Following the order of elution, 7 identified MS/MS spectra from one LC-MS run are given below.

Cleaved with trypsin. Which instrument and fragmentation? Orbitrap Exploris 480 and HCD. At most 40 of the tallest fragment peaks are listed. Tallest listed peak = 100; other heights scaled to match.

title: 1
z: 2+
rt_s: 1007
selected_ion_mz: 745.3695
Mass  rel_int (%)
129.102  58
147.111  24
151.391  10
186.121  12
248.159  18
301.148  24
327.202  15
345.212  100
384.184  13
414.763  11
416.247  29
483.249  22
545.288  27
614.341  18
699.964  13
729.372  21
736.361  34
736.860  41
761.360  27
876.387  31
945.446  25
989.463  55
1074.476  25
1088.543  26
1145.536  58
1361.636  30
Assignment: KGDTVIDTDEAPTK
Match probability: 99%
Next best: nothing close
Elemental formula: C62H104N16O26; Calculated mass: 1488.7308 Da; Neutral mass: 1488.724 Da
Peak annotations: [(147.111, "y1"), (248.159, "y2"), (345.212, "y3"), (416.247, "y4"), (545.288, "y5"), (761.360, "y7"), (876.387, "y8"), (989.463, "y9"), (1088.543, "y10"), (1361.636, "y13"), (186.121, "b2"), (301.148, "b3"), (614.341, "b6"), (729.372, "b7"), (945.446, "b9"), (1074.476, "b10"), (1145.536, "b11"), (129.102, "y1-H2O"), (327.202, "y3-H2O"), (384.184, "b4-H2O"), (483.249, "b5-H2O"), (736.361, "prec-H2O 2+"), (736.860, "prec-NH3 2+")]

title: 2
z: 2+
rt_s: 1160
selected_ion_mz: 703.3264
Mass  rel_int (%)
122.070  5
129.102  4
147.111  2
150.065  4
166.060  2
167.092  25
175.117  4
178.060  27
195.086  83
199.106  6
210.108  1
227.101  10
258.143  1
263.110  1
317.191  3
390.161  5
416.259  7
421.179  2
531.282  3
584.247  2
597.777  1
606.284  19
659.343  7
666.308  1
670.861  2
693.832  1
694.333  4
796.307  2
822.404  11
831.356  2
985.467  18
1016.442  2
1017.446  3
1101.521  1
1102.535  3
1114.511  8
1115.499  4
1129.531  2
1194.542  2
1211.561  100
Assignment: GHPEYYQDVAAR
Match probability: 99%
Next best: nothing close
Elemental formula: C62H88N18O20; Calculated mass: 1404.6422 Da; Neutral mass: 1404.638 Da
Peak annotations: [(175.117, "y1"), (317.191, "y3"), (416.259, "y4"), (531.282, "y5"), (659.343, "y6"), (822.404, "y7"), (985.467, "y8"), (1114.511, "y9"), (1211.561, "y10"), (606.284, "y10 2+"), (195.086, "b2"), (421.179, "b4"), (584.247, "b5"), (1194.542, "y10-NH3"), (167.092, "a2"), (199.106, "internal PE-CO"), (227.101, "internal PE"), (390.161, "internal PEY"), (796.307, "internal PEYYQD")]

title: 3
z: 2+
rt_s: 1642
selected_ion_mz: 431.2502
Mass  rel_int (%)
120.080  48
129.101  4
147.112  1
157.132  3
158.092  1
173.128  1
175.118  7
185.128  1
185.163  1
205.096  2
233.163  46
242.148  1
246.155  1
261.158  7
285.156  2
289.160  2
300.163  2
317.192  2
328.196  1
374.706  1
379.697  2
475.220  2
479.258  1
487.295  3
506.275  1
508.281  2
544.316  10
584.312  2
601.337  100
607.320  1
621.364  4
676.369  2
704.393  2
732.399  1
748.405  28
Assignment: LFGGGLAAR
Match probability: 99%
Next best: nothing close
Elemental formula: C39H64N12O10; Calculated mass: 860.4868 Da; Neutral mass: 860.486 Da
Peak annotations: [(175.118, "y1"), (246.155, "y2"), (317.192, "y3"), (487.295, "y5"), (544.316, "y6"), (601.337, "y7"), (748.405, "y8"), (374.706, "y8 2+"), (261.158, "b2"), (158.092, "y1-NH3"), (300.163, "y3-NH3"), (584.312, "y7-NH3"), (233.163, "a2"), (157.132, "internal LA-CO"), (185.128, "internal LA"), (205.096, "internal FG"), (242.148, "internal GLA"), (285.156, "internal GGGL"), (120.080, "immonium F")]

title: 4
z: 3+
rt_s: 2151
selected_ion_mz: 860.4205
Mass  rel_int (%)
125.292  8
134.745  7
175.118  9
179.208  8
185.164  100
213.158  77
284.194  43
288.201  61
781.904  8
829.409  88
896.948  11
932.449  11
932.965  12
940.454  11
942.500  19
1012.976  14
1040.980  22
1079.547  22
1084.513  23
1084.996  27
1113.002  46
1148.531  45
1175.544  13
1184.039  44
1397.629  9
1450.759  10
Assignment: VIAAGSGC[Carbamidomethyl]ADDLQLEHLPNNTDIR
Match probability: 99%
Next best: nothing close
Elemental formula: C107H175N33O39S; Calculated mass: 2578.2446 Da; Neutral mass: 2578.240 Da
Peak annotations: [(175.118, "y1"), (288.201, "y2"), (829.409, "y7"), (942.500, "y8"), (1079.547, "y9"), (781.904, "y13 2+"), (896.948, "y15 2+"), (932.449, "y16 2+"), (1040.980, "y18 2+"), (1084.513, "y19 2+"), (1113.002, "y20 2+"), (1148.531, "y21 2+"), (1184.039, "y22 2+"), (213.158, "b2"), (284.194, "b3"), (1175.544, "y22-NH3 2+"), (185.164, "a2")]

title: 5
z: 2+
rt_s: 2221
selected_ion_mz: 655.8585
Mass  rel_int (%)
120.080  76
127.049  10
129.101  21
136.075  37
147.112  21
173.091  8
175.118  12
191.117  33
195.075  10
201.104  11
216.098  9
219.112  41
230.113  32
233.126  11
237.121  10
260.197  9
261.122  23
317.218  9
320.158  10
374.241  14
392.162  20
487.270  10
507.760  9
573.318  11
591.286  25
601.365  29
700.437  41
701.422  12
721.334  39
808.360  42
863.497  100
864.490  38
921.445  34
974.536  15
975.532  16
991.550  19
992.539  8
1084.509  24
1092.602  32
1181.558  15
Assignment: FATQYVNLGGIK
Match probability: 99%
Next best: nothing close
Elemental formula: C61H95N15O17; Calculated mass: 1309.7030 Da; Neutral mass: 1309.702 Da
Peak annotations: [(147.112, "y1"), (260.197, "y2"), (317.218, "y3"), (374.241, "y4"), (601.365, "y6"), (700.437, "y7"), (863.497, "y8"), (991.550, "y9"), (1092.602, "y10"), (219.112, "b2"), (320.158, "b3"), (129.101, "y1-H2O"), (974.536, "y9-NH3"), (573.318, "y11-H2O 2+"), (201.104, "b2-H2O"), (191.117, "a2"), (173.091, "internal AT"), (230.113, "internal TQ"), (120.080, "immonium F"), (136.075, "immonium Y"), (975.532, "y9-NH3 M+1")]

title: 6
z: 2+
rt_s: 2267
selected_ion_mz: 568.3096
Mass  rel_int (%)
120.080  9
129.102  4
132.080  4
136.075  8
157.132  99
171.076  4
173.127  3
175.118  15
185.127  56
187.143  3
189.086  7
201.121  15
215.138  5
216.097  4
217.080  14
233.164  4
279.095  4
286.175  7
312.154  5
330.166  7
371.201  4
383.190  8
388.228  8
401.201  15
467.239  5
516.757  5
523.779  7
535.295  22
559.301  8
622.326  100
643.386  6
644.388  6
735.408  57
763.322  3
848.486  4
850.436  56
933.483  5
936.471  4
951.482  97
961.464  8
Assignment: ALTDISFNVR
Match probability: 99%
Next best: nothing close
Elemental formula: C50H82N14O16; Calculated mass: 1134.6033 Da; Neutral mass: 1134.605 Da
Peak annotations: [(175.118, "y1"), (388.228, "y3"), (535.295, "y4"), (622.326, "y5"), (735.408, "y6"), (850.436, "y7"), (951.482, "y8"), (185.127, "b2"), (286.175, "b3"), (401.201, "b4"), (371.201, "y3-NH3"), (467.239, "y8-H2O 2+"), (523.779, "y9-H2O 2+"), (383.190, "b4-H2O"), (157.132, "a2"), (559.301, "prec-H2O 2+"), (173.127, "internal IS-CO"), (187.143, "internal LT-CO"), (189.086, "internal TD-CO"), (201.121, "internal IS"), (215.138, "internal LT"), (217.080, "internal TD"), (312.154, "internal LTD-H2O"), (330.166, "internal LTD"), (120.080, "immonium F")]

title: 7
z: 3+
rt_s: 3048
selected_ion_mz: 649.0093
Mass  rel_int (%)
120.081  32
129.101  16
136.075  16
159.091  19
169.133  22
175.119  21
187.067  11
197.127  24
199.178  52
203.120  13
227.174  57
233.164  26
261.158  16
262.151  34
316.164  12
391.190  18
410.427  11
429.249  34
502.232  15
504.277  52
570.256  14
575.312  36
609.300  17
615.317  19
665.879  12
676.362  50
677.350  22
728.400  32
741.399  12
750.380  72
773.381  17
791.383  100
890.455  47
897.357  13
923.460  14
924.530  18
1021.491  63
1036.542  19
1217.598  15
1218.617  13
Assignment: LLMAIGEPVMVDTALESR
Match probability: 99%
Next best: nothing close
Elemental formula: C84H145N21O27S2; Calculated mass: 1944.0060 Da; Neutral mass: 1944.006 Da
Peak annotations: [(175.119, "y1"), (262.151, "y2"), (391.190, "y3"), (504.277, "y4"), (575.312, "y5"), (676.362, "y6"), (791.383, "y7"), (890.455, "y8"), (1021.491, "y9"), (1217.598, "y11"), (227.174, "b2"), (429.249, "b4"), (728.400, "b7"), (924.530, "b9"), (773.381, "y7-H2O"), (750.380, "y14-NH3 2+"), (199.178, "a2"), (169.133, "internal PV-CO"), (197.127, "internal PV")]